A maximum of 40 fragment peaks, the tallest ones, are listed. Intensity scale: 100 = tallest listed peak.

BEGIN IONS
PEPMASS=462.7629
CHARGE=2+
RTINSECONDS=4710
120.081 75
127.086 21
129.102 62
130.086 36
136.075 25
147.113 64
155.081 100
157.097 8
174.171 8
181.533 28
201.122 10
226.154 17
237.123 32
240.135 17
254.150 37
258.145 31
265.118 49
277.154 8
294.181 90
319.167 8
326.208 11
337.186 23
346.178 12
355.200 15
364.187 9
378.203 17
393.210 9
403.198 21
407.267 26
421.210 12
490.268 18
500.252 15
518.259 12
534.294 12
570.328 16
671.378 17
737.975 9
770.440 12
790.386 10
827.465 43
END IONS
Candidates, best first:
#1 PGVTYLFK (0.99)
Precursor mass error: -0.4 ppm | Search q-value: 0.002 | From protein: Fibronectin (Fn1, P11276) | Protein positions: 968-975 | Protein's organism: Mus musculus | Specificity: one end was not made by the enzyme | Stretches of unproven order: none
Assignments:
- imm(F), 120.081
- a2, 127.086
- y1-H2O, 129.102
- y1-NH3, 130.086
- imm(Y), 136.075
- y1, 147.113
- b2, 155.081
- int GV, 157.097
- int VT, 201.122
- a3, 226.154
- int TY-CO, 237.123
- int GVT-H2O, 240.135
- b3, 254.150
- int GVT, 258.145
- int TY, 265.118
- y2-NH3, 277.154
- y2, 294.181
- b4-H2O, 337.186
- int VTY-H2O, 346.178
- b4, 355.200
- int VTY, 364.187
- int TYL, 378.203
- y3, 407.267
- int GVTY, 421.210
- a5, 490.268
- b5-H2O, 500.252
- b5, 518.259
- y4, 570.328
- y5, 671.378
- y6, 770.440
- y7, 827.465

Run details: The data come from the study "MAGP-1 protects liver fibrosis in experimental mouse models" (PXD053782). Organism of origin: Mus musculus. Conditions of this sample: material: liver extracellular matrix scaffold; genotype: wild type (Mfap2+/+ littermate); treatment: carbon tetrachloride (CCl4) injection; time: 8 weeks of CCl4; extract: decellularized insoluble matrix, in-solution digest. Digested with trypsin. How were the spectra acquired? On LTQ Orbitrap Elite, using HCD.